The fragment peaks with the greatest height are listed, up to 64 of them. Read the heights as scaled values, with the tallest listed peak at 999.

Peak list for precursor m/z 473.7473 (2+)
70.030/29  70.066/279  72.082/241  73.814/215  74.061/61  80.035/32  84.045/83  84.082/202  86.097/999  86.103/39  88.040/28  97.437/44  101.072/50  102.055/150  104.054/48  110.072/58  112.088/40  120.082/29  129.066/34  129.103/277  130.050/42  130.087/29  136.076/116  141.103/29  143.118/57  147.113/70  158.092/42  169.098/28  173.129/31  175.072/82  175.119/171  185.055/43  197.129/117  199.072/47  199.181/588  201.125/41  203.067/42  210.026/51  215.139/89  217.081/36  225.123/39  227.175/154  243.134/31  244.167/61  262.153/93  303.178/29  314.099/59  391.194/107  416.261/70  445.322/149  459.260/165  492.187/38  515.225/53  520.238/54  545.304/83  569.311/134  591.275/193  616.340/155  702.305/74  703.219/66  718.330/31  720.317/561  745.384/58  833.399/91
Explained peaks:
- 175.119: y1
- 262.153: y2
- 391.194: y3
- 520.238: y4
- 591.275: y5
- 720.317: y6
- 833.399: y7
- 227.175: b2
- 158.092: y1-NH3
- 702.305: y6-H2O
- 199.181: a2
- 199.072: internal ES-H2O
- 215.139: internal IE-CO
- 217.081: internal ES
- 225.123: internal IE-H2O
- 243.134: internal IE
- 84.045: Imm-E-H2O
- 86.097: Imm-L/I
- 102.055: Imm-E
- 112.088: Imm-R-NH3
Candidate: IIEAEESR
Posterior probability: 99%
Modifications: none
Monoisotopic mass: 945.4767 Da
Error: +3.5 ppm
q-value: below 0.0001
Protein's organism: Mus musculus
Observed mass: 945.480 Da
Order taken from the database: none

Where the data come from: Organism of origin: Mus musculus. Protease for the digest: trypsin. Run on Q Exactive Plus, fragmented with HCD.